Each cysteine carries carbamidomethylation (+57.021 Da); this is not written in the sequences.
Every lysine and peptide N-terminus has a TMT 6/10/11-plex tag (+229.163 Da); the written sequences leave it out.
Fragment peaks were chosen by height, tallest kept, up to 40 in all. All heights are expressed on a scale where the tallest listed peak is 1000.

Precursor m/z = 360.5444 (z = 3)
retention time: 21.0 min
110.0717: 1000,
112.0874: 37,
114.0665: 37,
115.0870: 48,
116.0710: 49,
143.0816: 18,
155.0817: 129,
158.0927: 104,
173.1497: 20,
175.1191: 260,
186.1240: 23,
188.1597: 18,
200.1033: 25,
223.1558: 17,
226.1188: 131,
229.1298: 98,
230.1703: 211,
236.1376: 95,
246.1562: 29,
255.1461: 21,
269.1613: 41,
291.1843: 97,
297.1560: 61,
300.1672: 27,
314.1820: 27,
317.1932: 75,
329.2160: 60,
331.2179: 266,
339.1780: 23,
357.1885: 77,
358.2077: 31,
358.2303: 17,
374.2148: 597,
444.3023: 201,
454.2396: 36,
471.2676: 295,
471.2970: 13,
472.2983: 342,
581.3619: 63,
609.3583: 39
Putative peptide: ELHPGAAR - 0.99
Mods: only the fixed ones; Error: +2.5 ppm; Matched intensity: 90%; Organism: Mus musculus; Precursor neutral mass: 1078.611 Da; Residues the ladder does not order: E1-L2
Fragment ions:
- 110.0717: imm. H
- 112.0874: imm. R-NH3
- 115.0870: internal AA-CO
- 143.0816: internal AA
- 155.0817: internal PG
- 158.0927: y1-NH3
- 175.1191: y1
- 200.1033: internal GAA
- 226.1188: internal PGA
- 229.1298: y2-NH3
- 230.1703: intact tag
- 236.1376: y5(2+)
- 246.1562: y2
- 297.1560: internal PGAA
- 300.1672: y3-NH3
- 317.1932: y3
- 331.2179: a1
- 357.1885: y4-NH3
- 374.2148: y4
- 444.3023: a2
- 454.2396: y5-NH3
- 471.2676: y5
- 472.2983: b2
- 581.3619: a3
- 609.3583: b3

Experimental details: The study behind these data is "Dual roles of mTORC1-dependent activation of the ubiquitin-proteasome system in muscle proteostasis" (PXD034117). This sample is of Mus musculus origin. Experimental condition: material: skeletal muscle. Proteins were digested with trypsin. Which instrument? Q Exactive HF.